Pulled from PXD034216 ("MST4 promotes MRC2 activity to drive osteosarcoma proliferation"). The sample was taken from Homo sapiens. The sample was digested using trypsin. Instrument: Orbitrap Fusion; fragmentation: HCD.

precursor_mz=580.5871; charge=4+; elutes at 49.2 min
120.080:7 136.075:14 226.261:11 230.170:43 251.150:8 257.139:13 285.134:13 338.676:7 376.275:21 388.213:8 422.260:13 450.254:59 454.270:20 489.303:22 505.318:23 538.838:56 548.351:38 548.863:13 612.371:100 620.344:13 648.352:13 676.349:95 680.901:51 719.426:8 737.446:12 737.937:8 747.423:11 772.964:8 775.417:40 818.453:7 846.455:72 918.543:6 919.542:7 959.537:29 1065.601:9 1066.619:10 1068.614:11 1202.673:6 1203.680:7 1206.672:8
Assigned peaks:
F immonium 120.080
Y immonium 136.075
tag ion 230.170
int. LH 251.150
int. HF-CO 257.139
int. HF 285.134
y1 376.275
a2 422.260
b2 450.254
y7 3+ 454.270
y4 2+ 489.303
y2 505.318
y5 2+ 538.838
y6 2+ 612.371
y3 620.344
a4 648.352
b4 676.349
y7 2+ 680.901
int. FVK[TMT6plex]D 719.426
y8 2+ 737.446
a5 747.423
y9 2+ 772.964
b5 775.417
b6 846.455
b7 959.537
Top candidate: [TMT6plex]-GYPEVALHFVK[TMT6plex]DEK[TMT6plex], 0.99
Modified residues: a TMT 6/10/11-plex tag on the N-terminus, a TMT 6/10/11-plex tag on K11 and a TMT 6/10/11-plex tag on K14
Elemental formula: C100[13C]12H174N21[15N]3O28
Precursor mass error: -2.2 ppm
Intensity explained: 83%
Bonds covered: 11 of 13
Source protein: Coatomer subunit alpha (COPA, P53621)
Position in protein: 633-646
Species: Homo sapiens
Residues whose order the peaks leave open: G1-Y2, P3-E4